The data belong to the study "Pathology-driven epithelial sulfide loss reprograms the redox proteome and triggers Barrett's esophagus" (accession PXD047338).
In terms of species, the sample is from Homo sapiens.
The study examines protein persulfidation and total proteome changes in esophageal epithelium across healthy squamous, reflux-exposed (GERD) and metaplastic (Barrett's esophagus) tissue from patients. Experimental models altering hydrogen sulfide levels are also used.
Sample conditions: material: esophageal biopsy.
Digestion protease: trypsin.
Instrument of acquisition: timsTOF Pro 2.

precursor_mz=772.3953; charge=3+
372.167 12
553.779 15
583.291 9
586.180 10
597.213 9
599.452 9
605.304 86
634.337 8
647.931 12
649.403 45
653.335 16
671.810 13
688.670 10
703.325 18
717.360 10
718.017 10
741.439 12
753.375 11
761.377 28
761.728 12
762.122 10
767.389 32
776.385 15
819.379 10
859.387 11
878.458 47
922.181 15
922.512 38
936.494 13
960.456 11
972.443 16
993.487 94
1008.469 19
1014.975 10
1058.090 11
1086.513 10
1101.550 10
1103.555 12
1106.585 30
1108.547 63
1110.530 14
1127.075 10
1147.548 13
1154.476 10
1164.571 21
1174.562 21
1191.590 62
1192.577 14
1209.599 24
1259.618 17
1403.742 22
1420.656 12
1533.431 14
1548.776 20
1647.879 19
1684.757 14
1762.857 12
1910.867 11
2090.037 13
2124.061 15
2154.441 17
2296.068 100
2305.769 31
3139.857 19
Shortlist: {"IITHPNFNGNTLDNDIM(diox)LIK": "very low, 35%"}
Peak identities: {"b11^2": 605.30, "y5": 649.40, "b12-NH3^2": 653.34, "b14-H2O^2": 767.39, "b14^2": 776.39, "y7": 878.46, "y8": 993.49, "y19^2": 1101.55, "y9": 1106.59, "b10": 1108.55, "b11-H2O": 1191.59, "b11-NH3": 1192.58, "b11": 1209.60, "b16-NH3": 1762.86}